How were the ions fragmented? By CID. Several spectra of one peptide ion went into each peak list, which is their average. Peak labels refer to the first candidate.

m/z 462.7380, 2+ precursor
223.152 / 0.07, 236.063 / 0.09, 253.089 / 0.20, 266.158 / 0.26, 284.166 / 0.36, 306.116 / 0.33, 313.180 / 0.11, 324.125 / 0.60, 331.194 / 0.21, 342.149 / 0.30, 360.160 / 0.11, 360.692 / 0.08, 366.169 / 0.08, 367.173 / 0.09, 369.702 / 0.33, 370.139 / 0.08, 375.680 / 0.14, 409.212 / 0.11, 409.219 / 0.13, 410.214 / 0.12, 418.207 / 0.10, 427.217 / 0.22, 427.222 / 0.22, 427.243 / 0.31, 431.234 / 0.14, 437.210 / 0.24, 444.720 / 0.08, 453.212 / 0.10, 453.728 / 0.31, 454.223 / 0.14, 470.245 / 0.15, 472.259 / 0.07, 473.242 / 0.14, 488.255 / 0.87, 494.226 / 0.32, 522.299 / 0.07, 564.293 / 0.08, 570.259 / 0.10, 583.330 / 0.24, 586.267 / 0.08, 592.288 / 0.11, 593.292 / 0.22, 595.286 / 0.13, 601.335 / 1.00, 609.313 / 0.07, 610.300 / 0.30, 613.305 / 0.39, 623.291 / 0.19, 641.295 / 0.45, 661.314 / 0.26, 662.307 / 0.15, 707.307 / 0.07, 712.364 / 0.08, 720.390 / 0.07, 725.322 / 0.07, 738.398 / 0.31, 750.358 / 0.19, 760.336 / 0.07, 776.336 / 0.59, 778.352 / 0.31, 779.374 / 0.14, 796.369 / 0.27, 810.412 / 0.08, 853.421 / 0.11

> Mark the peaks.
mz,ion
253.089,internal DH
266.158,y2-H2O
284.166,y2
306.116,b3-H2O
324.125,b3
342.149,internal GFH
366.169,internal DHL
369.702,y6++
409.212,a4
418.207,y7-H2O++
427.217,y7++
431.234,y3
437.210,b4
453.728,parent-H2O++
454.223,parent-NH3++
470.245,y4-H2O
488.255,y4
494.226,b5
601.335,y5
613.305,a6
623.291,b6-H2O
641.295,b6
738.398,y6
750.358,a7
760.336,b7-H2O
778.352,b7
853.421,y7

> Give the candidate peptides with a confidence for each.
#1 ADHLGFHK: confident, 99%

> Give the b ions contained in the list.
b3, b4, b5, b6 and b7.

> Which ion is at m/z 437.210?
That's b4 at m/z 437.210, in other words the first 4 residues (ADHL), charge 1+.

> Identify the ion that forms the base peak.
The annotation at m/z 601.335 is y5, which stands for the last 5 residues (LGFHK), charge 1+.

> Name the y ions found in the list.
y2, y3, y4, y5, y6 and y7.